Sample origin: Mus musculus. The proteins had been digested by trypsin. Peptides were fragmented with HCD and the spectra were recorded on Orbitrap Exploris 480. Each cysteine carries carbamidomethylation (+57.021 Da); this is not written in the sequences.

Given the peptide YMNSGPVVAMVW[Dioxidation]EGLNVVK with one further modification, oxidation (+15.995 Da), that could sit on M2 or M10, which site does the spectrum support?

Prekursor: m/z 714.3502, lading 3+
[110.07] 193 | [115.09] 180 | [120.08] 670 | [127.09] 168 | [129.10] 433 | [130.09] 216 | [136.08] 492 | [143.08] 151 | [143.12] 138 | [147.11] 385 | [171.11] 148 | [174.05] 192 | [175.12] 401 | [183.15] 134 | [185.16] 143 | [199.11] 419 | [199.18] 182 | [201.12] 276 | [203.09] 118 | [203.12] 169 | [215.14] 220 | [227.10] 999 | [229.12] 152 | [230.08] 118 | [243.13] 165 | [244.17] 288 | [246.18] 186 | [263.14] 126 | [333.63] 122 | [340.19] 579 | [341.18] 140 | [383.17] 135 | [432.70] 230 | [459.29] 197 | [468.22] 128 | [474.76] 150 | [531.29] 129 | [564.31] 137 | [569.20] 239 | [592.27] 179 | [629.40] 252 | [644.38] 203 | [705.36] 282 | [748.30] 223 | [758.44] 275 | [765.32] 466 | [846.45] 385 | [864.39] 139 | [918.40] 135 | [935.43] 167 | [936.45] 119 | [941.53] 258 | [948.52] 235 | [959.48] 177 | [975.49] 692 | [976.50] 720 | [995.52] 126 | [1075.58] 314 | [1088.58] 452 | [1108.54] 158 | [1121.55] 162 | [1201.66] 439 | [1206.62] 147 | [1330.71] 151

M2 fits b_5+ at 569.20, b_7+ at 765.32 and b_9+ at 935.43; the alternative, M10, fails to. The location is M2: YM[Oxidation]NSGPVVAMVW[Dioxidation]EGLNVVK.

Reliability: 90%
Annotated peaks:
m/z 129.10: y_1-H2O+
m/z 130.09: y_1-NH3+
m/z 136.08: immonium Y
m/z 147.11: y_1+
m/z 246.18: y_2+
m/z 341.18: int. SGPV
m/z 459.29: y_4+
m/z 569.20: b_5+
m/z 629.40: y_6+
m/z 748.30: b_7-NH3+
m/z 758.44: y_7+
m/z 765.32: b_7+
m/z 864.39: b_8+
m/z 918.40: b_9-NH3+
m/z 935.43: b_9+
m/z 959.48: y_8-NH3+
m/z 976.50: y_8+
m/z 1075.58: y_9+
m/z 1206.62: y_10+